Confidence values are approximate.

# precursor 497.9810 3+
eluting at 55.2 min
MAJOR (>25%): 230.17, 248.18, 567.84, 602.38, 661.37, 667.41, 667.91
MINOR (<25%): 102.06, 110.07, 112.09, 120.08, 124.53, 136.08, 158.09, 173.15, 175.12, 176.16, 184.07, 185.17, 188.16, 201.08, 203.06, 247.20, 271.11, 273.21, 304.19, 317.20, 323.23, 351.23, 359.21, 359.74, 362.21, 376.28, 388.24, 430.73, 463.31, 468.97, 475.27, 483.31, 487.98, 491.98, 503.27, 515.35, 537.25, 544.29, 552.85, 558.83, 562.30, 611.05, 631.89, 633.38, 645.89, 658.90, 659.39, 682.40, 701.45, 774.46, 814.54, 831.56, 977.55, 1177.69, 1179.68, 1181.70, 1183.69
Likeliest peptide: [TMT6plex]-GTSSVIVSRK[TMT6plex]
Estimated confidence: 99%
Matched intensity: 41%
Bonds covered: 6 of 9
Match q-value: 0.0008
Protein: F-box/WD repeat-containing protein 11 (FBXW11, Q9UKB1)
Location: 53-62
Neutral mass: 1490.921 Da
Explained peaks:
immonium R-NH3: 112.09
intact tag: 230.17
y4-NH3++: 351.23
y4++: 359.74
y1+: 376.28
b2+: 388.24
b3+: 475.27
p-H2O+++: 491.98
y2-NH3+: 515.35
b4-H2O+: 544.29
y8++: 552.85
b9++: 558.83
b4+: 562.30
y3-NH3+: 602.38
a5+: 633.38
b5+: 661.37
y4-NH3+: 701.45
b6+: 774.46
y5-NH3+: 814.54
y5+: 831.56

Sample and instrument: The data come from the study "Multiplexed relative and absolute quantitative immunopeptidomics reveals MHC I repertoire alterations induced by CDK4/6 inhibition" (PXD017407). Sample from Homo sapiens. Sample conditions: strain: SK-MEL-28; material: cultured cells; extract: MHC class I immunoprecipitated peptides. Peptides were generated by digestion with trypsin. Spectra from Q Exactive HF, fragmentation method HCD.